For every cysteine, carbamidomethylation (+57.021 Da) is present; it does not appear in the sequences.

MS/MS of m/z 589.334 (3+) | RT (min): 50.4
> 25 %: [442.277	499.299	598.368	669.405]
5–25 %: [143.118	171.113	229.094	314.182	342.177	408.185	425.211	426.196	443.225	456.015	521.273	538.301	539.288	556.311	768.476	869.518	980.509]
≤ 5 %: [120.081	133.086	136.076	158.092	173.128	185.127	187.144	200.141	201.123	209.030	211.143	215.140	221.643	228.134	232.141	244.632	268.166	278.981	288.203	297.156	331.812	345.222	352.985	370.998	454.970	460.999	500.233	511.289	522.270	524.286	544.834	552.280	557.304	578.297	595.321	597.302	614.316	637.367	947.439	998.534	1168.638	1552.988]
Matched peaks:
m/z 232.141: y2+
m/z 345.222: y3+
m/z 442.277: y4+
m/z 221.643: y4++
m/z 499.299: y5+
m/z 598.368: y6+
m/z 669.405: y7+
m/z 768.476: y8+
m/z 869.518: y9+
m/z 229.094: b3+
m/z 342.177: b4+
m/z 443.225: b5+
m/z 556.311: b6+
m/z 998.534: b11+
m/z 1168.638: b13+
m/z 158.092: y1-NH3+
m/z 425.211: b5-H2O+
m/z 426.196: b5-NH3+
m/z 538.301: b6-H2O+
m/z 539.288: b6-NH3+
m/z 595.321: b7-H2O+
m/z 980.509: b11-H2O+
m/z 314.182: a4+
m/z 143.118: LG-CO internal
m/z 171.113: LG internal
m/z 173.128: TV-CO internal
m/z 187.144: LT-CO internal
m/z 200.141: NL-CO internal
m/z 201.123: TV internal
m/z 211.143: PL internal
m/z 215.140: LT internal
m/z 228.134: NL internal
m/z 268.166: GPL internal
Putative IDs:
#1 GGNLTLGGNLTVAVGPLGR: near certain
Chemical formula: C76H132N24O24
Intensity explained: 84%
Precursor neutral mass: 1764.980 Da

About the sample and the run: Source organism: Homo sapiens. Digestion: trypsin. Fragmentation: HCD.